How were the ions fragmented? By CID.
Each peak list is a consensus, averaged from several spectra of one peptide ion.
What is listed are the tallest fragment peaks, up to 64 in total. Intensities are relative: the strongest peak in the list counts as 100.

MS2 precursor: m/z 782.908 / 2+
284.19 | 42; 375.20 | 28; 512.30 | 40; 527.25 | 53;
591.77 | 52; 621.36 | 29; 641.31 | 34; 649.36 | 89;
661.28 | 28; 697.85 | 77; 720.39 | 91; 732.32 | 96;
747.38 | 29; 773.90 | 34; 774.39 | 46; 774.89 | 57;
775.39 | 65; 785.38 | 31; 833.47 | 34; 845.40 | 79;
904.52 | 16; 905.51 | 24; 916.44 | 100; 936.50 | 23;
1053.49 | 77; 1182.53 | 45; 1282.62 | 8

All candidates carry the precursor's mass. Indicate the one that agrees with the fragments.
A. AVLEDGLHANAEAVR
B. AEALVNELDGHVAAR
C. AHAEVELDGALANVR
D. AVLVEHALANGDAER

D

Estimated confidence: high
Matched peaks: 916.44 -> y9, 732.32 -> y7, 720.39 -> b7, 649.36 -> b6, 845.40 -> y8, 697.85 -> y13^2+, 1053.49 -> y10, 775.39 -> parent-H2O^2+ M+3, 774.89 -> parent-H2O^2+ M+2, 527.25 -> y10^2+, 591.77 -> y11^2+, 774.39 -> parent-H2O^2+ M+1, 1182.53 -> y11, 284.19 -> b3, 512.30 -> b5, 773.90 -> parent-H2O^2+, 641.31 -> y12^2+, 833.47 -> b8, 621.36 -> a6, 747.38 -> y14^2+, 375.20 -> y3, 661.28 -> y6, 904.52 -> b9